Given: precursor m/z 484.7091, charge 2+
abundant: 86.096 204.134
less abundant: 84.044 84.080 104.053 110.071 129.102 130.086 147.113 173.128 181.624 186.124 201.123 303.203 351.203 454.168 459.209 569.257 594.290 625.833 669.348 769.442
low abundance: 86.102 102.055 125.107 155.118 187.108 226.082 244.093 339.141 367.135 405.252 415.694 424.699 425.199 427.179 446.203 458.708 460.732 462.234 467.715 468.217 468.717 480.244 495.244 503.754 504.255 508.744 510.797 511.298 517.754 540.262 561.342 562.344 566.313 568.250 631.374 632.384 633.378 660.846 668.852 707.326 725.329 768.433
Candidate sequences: {"ENMNEFGK": "99%"}
Modifications: none | Molecular formula: C40H61N11O15S | Explained intensity: 34% | Cleavages seen: 6 of 7 | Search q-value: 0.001 | Cleavage: one end was not made by the enzyme | Order taken from the database: E1-N2
Peak annotations: 84.044 = E-H2O immonium, 84.080 = K-NH3 immonium, 102.055 = a1, 104.053 = M immonium, 129.102 = y1-H2O, 130.086 = y1-NH3, 147.113 = y1, 186.124 = y2-H2O, 187.108 = y2-NH3, 204.134 = y2, 226.082 = b2-H2O, 244.093 = b2, 351.203 = y3, 462.234 = y4-H2O, 480.244 = y4, 594.290 = y5, 725.329 = y6

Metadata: Sample: Arabidopsis thaliana. The proteins underwent trypsin digestion. Note that the data were acquired on Orbitrap Fusion with HCD fragmentation.